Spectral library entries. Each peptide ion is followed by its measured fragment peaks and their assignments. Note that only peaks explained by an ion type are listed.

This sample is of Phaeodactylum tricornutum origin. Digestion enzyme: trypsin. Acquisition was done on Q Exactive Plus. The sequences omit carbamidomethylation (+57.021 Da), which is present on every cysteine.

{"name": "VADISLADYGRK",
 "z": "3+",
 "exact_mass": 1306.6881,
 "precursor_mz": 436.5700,
 "msms": [[129.102, 282, "y1-H2O"], [130.086, 82, "y1-NH3"], [136.075, 156, "imm. Y"], [143.117, 1000, "a2"], [147.112, 132, "y1"], [171.112, 396, "b2"], [173.127, 304, "IS-CO internal"], [187.070, 94, "AD internal"], [201.122, 785, "IS internal"], [229.117, 157, "DI internal"], [286.138, 80, "b3"], [298.138, 149, "DIS-H2O internal"], [316.148, 94, "DIS internal"], [387.185, 95, "ADIS internal"], [455.239, 123, "y8^2"], [523.294, 442, "y4"], [638.320, 254, "y5"], [709.357, 429, "y6"], [822.441, 158, "y7"], [909.472, 382, "y8"]]}
Confidence: very strong

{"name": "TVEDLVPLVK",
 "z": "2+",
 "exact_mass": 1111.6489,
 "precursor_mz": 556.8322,
 "msms": [[84.045, 64, "imm. E-H2O"], [84.081, 71, "imm. K-NH3"], [86.097, 311, "imm. L/I"], [102.055, 55, "imm. E"], [129.102, 127, "y1-H2O"], [130.086, 42, "y1-NH3"], [147.112, 81, "y1"], [173.128, 1000, "a2"], [183.112, 17, "b2-H2O"], [183.148, 51, "PL-CO internal"], [201.123, 206, "b2"], [211.143, 129, "PL internal"], [228.170, 19, "y2-H2O"], [229.117, 29, "VE internal"], [245.076, 48, "ED internal"], [246.180, 101, "y2"], [310.211, 101, "LVP internal"], [330.165, 18, "b3"], [340.149, 19, "EDL-H2O internal"], [358.160, 75, "EDL internal"], [456.316, 442, "y4"], [457.227, 22, "VEDL internal"], [668.467, 19, "y6"], [783.496, 42, "y7"], [912.536, 90, "y8"]]}
Confidence: very strong